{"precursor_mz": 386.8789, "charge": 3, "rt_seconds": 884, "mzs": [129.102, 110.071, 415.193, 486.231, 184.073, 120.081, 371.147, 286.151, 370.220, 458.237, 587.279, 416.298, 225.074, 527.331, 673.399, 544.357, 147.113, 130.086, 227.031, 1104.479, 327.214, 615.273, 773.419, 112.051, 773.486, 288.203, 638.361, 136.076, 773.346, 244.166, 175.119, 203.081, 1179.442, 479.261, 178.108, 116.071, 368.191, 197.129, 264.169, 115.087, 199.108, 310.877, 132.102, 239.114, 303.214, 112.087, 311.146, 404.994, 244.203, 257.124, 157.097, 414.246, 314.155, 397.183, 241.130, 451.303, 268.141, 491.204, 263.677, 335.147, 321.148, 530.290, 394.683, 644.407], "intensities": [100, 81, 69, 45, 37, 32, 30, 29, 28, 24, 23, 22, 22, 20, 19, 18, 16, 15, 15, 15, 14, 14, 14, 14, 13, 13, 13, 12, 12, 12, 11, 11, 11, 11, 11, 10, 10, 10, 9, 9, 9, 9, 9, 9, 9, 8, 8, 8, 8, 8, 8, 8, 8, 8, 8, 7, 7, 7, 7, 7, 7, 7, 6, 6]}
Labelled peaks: 132.102 [y1], 288.203 [y2], 416.298 [y3], 544.357 [y4], 673.399 [y5], 286.151 [b2], 415.193 [b3], 486.231 [b4], 615.273 [b5], 527.331 [y4-NH3], 264.169 [y4-NH3 2+], 268.141 [b2-H2O], 397.183 [b3-H2O], 458.237 [a4], 587.279 [a5], 112.087 [R-NH3 immonium]
Top hit: REEAEQKRL - almost certain
Modifications: none
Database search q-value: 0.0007
Observed mass: 1157.615 Da
Order not fixed by the main ion series: R1-E2

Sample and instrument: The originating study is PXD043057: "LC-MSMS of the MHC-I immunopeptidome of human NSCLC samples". Material from Homo sapiens was analysed. Protease treatment was omitted before the peptides were measured. The experiment used orbitrap as its mass spectrometer.